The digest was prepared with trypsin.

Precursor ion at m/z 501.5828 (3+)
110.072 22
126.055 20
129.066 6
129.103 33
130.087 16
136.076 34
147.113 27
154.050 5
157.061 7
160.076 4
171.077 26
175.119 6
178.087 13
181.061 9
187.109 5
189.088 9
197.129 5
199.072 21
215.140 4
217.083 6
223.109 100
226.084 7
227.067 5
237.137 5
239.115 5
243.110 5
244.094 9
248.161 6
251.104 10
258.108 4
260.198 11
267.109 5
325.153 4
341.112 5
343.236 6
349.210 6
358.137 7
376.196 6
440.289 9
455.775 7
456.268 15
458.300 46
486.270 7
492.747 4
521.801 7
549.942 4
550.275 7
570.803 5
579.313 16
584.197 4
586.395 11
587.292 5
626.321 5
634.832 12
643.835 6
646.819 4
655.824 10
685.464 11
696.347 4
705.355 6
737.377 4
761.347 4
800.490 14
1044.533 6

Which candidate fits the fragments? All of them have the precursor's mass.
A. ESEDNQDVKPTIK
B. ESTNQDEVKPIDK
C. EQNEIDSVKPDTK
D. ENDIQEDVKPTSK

Candidate A. Per candidate, the matched b and y ions number 11 for A, 3 for B, 3 for C and 2 for D.

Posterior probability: 99%
Fragment assignments:
- 129.10: y1-H2O
- 130.09: y1-NH3
- 147.11: y1
- 189.09: a2
- 199.07: b2-H2O
- 217.08: b2
- 260.20: y2
- 343.24: y6++
- 358.14: int(DNQ)
- 440.29: y4-H2O
- 455.78: y8-H2O++
- 456.27: y8-NH3++
- 458.30: y4
- 521.80: y9++
- 570.80: y10-NH3++
- 579.31: y10++
- 586.40: y5
- 634.83: y11-H2O++
- 643.84: y11++
- 685.46: y6
- 800.49: y7